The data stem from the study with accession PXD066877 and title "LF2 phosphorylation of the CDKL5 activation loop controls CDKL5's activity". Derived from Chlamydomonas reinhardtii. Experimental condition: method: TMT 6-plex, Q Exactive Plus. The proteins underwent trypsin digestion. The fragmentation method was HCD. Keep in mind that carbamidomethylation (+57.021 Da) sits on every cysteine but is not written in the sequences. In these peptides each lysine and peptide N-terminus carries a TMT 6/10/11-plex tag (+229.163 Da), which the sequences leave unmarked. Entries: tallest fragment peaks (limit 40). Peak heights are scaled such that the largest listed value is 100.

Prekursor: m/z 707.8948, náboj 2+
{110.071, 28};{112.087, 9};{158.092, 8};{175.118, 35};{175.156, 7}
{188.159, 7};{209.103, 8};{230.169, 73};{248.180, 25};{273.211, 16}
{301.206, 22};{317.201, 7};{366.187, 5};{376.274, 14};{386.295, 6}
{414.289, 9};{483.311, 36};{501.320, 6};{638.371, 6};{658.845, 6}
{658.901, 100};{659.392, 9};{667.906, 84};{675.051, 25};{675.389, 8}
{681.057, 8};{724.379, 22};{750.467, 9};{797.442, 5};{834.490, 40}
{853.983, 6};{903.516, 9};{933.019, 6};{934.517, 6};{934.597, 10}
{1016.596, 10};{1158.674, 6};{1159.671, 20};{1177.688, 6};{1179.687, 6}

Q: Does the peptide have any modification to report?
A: Yes, the peptide carries phosphorylation on S3.

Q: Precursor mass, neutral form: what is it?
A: 1413.775 Da = 2 × (m/z − 1.00728).

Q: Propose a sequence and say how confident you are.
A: ALS(+79.97)PVAIAHAR (99%)

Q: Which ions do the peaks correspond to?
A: 110.071 [imm. H]; 112.087 [imm. R-NH3]; 158.092 [y1-NH3]; 175.118 [y1]; 209.103 [int. AH]; 230.169 [whole tag]; 273.211 [a1]; 301.206 [b1]; 366.187 [y3-NH3]; 386.295 [a2]; 414.289 [b2]; 483.311 [b3-H3PO4]; 638.371 [y6]; 658.901 [parent-H3PO4^2]; 750.467 [b6-H3PO4]; 834.490 [y8]; 903.516 [y9-H3PO4]; 1016.596 [y10-H3PO4]